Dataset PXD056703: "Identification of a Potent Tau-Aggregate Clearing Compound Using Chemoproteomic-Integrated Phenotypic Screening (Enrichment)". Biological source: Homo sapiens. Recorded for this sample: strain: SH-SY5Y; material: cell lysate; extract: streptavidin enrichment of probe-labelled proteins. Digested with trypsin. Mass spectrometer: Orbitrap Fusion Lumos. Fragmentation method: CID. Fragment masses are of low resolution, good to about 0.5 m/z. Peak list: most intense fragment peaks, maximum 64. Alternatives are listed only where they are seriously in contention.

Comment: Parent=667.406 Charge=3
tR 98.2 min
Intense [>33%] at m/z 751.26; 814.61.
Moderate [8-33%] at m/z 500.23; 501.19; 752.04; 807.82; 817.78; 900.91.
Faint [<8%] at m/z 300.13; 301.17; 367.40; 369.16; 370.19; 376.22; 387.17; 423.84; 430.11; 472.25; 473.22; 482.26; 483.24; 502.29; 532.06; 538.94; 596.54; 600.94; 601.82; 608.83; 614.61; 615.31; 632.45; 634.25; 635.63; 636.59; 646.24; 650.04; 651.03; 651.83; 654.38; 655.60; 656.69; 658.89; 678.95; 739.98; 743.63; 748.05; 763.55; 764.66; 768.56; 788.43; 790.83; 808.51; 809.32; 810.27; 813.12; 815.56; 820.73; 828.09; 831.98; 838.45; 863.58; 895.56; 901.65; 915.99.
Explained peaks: 376.22 y1, 751.26 y9 2+, 807.82 y10 2+, 900.91 y12 2+, 387.17 b4, 500.23 b5, 813.12 b13 2+, 369.16 b4-H2O, 482.26 b5-H2O, 483.24 b5-H2O M+1
Peptide matches: {"SLGEIPIVESEIK(tmt)K(tmt)": 0.99}
Modifications: a TMT 6/10/11-plex tag on K13 and a TMT 6/10/11-plex tag on K14
Elemental formula: C85[13C]8H160N18[15N]2O27
Calculated mass: 1999.1971 Da
Organism: Homo sapiens
Observed mass: 1999.196 Da